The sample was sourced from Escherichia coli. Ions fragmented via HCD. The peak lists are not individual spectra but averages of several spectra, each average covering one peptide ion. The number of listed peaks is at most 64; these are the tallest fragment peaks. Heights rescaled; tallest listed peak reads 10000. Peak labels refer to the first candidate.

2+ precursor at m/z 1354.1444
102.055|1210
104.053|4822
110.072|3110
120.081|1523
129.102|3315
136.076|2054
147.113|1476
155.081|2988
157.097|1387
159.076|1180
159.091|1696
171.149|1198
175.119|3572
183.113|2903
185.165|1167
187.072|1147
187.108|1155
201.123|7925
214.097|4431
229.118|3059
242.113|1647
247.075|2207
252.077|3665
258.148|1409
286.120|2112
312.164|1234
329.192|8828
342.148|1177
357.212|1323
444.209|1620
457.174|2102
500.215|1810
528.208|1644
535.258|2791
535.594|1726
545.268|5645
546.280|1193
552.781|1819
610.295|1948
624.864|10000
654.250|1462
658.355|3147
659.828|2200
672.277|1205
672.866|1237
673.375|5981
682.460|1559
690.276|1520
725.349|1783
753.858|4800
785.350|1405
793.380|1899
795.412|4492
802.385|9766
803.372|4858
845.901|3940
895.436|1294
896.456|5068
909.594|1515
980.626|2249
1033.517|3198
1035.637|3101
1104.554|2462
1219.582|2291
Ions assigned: {"y3": 329.192, "a2": 201.123, "y5": 545.268, "y8": 896.456, "M immonium": 104.053, "y7": 795.412, "y1": 175.119, "y9": 1033.517, "y6": 658.355, "H immonium": 110.072, "b2": 229.118, "internal PG": 155.081, "y10": 1104.554, "y11": 1219.582, "internal MD": 247.075, "b4-H2O": 457.174, "internal SPG": 242.113, "b5-H2O": 528.208, "b7": 690.276, "internal SGL": 258.148, "b8-H2O": 785.350, "internal SGLV": 357.212, "y3-NH3": 312.164, "a1": 102.055, "y5 isotope": 546.280, "internal AS": 159.076, "b3-H2O": 342.148, "internal VS": 187.108, "internal DA": 187.072}
Peptide: EVMDASGLVVSPGM(ox)VDAHTHISEPGR
Confidence: strong, 90%
PTMs: oxidation on M14
Formula: C113H183N33O40S2
Organism: Escherichia coli
Order taken from the database: E1-V2, M3-G7, L8-V15, S22-E23, P24-G25